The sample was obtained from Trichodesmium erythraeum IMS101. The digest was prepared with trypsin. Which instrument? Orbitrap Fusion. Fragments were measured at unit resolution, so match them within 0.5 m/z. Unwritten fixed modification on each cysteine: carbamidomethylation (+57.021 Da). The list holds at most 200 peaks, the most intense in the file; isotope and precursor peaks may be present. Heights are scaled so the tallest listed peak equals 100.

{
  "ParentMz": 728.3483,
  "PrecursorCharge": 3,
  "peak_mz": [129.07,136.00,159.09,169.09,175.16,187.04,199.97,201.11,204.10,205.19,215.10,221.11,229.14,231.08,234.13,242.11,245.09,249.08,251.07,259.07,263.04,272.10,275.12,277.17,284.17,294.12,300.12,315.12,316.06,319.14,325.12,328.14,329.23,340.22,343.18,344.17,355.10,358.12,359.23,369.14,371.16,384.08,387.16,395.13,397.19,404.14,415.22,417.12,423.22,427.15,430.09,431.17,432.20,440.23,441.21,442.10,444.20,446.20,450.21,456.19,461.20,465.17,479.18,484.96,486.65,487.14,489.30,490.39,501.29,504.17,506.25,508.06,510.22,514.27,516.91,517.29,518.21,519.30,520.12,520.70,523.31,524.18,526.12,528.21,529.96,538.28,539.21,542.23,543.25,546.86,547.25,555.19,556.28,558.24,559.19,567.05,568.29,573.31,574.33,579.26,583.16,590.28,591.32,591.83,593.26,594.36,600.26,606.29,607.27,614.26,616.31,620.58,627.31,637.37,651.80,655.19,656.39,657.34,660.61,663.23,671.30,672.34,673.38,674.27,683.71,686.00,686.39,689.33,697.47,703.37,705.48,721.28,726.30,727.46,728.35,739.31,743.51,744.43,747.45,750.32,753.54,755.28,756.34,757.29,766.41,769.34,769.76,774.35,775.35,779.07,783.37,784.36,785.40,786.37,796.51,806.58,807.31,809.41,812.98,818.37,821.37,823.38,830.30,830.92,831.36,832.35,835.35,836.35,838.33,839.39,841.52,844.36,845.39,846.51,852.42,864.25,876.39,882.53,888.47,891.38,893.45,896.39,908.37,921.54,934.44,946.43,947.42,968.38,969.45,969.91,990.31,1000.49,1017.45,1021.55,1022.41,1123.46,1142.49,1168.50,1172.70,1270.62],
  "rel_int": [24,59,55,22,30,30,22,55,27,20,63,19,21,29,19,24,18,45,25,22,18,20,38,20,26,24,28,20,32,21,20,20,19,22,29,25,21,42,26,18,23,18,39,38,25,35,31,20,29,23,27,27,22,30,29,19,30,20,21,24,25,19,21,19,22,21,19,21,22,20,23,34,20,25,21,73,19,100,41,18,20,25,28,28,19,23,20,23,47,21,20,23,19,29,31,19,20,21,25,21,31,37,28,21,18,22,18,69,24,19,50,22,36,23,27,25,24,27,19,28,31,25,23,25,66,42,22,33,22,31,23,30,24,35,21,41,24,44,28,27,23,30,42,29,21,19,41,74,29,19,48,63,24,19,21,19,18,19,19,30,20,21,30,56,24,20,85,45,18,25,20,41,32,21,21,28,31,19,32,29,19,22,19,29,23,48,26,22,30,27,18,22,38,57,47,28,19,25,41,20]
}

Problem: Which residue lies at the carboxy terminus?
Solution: K = lysine.

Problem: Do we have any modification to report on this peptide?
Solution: No reportable modification.

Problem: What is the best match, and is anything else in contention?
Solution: {"VDEPTLQMTFSVNDSPFAGK": 0.99}

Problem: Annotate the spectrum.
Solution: 204.10 y2 | 215.10 b2 | 275.12 y3 | 316.06 a3 | 423.22 b4-18 | 501.29 y5-18 | 519.30 y5 | 520.12 y5 M+1 | 524.18 b5-18 | 542.23 b5 | 606.29 y6 | 607.27 y6 M+1 | 721.28 y7 | 783.37 b7 | 818.37 y8-17 | 821.37 y15^2 | 835.35 y8 | 836.35 y8 M+1 | 896.39 b8-18 | 934.44 y9 | 1021.55 y10 | 1022.41 y10 M+1 | 1168.50 y11

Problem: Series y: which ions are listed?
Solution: y2, y3, y5, y6, y7, y8, y9, y10, y11 and y15.

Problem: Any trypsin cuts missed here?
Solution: There are none.

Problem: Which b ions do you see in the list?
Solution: b2, b5 and b7.